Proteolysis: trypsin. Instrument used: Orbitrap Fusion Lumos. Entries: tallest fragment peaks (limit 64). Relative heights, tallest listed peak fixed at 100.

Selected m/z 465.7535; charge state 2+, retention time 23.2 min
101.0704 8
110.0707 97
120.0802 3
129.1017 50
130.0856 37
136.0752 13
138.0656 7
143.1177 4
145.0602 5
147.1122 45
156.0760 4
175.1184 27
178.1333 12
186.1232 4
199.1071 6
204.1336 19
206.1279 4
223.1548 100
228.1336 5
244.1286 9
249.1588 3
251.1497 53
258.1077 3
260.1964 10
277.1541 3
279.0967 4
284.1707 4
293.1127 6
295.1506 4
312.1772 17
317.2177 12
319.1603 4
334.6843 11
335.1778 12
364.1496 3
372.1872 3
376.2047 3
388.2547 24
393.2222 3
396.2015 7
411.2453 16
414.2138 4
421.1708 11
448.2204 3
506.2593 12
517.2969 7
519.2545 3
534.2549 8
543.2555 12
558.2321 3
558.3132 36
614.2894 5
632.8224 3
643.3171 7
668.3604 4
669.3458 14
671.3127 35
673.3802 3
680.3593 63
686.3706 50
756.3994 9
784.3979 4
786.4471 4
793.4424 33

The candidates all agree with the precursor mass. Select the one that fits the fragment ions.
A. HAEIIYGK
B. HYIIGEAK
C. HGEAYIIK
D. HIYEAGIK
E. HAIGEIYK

The answer is D. Matched b and y ions by option: 4 for A, 5 for B, 6 for C, 13 for D and 3 for E.

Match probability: 0.99
Explained peaks:
immonium H	110.0707
y1-H2O	129.1017
y1-NH3	130.0856
immonium Y	136.0752
y1	147.1122
a2	223.1548
internal IY-CO	249.1588
b2	251.1497
internal EAG	258.1077
y2	260.1964
internal IY	277.1541
internal YE	293.1127
y3	317.2177
internal YEA	364.1496
y4	388.2547
b3-H2O	396.2015
b3	414.2138
internal YEAG	421.1708
y5	517.2969
b4	543.2555
b5	614.2894
a6	643.3171
b6	671.3127
y6	680.3593
a7	756.3994
b7	784.3979
y7	793.4424
Likely co-fragmented peptide: SGVQFVHR/2 at m/z 465.25, with b2 145.0602, y1 175.1184, b3 244.1286, y2 312.1772, b4 372.1872, y3 411.2453, b5 519.2545, y4 558.3132, y5 686.3706